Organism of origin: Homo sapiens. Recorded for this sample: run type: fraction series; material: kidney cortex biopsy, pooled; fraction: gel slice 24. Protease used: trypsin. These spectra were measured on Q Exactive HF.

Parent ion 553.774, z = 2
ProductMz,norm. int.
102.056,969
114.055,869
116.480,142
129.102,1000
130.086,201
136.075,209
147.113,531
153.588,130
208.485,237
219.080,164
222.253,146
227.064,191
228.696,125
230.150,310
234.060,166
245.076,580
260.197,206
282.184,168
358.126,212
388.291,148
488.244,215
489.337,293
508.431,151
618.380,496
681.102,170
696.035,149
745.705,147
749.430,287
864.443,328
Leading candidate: (+42.01)-AEDMETKIK, probability 0.99
Molecular formula: C46H79N11O18S
Matched intensity: 76%
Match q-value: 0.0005
Protein's organism: Homo sapiens
Observed mass: 1105.533 Da
Order not shown by the fragments: none
Peak annotations:
  102.06 imm(E)
  114.06 b1
  129.10 y1-H2O
  130.09 y1-NH3
  147.11 y1
  227.06 int ED-H2O
  230.15 int TK
  245.08 int ED
  260.20 y2
  358.13 b3
  388.29 y3
  488.24 y8-H2O++
  489.34 y4
  618.38 y5
  749.43 y6
  864.44 y7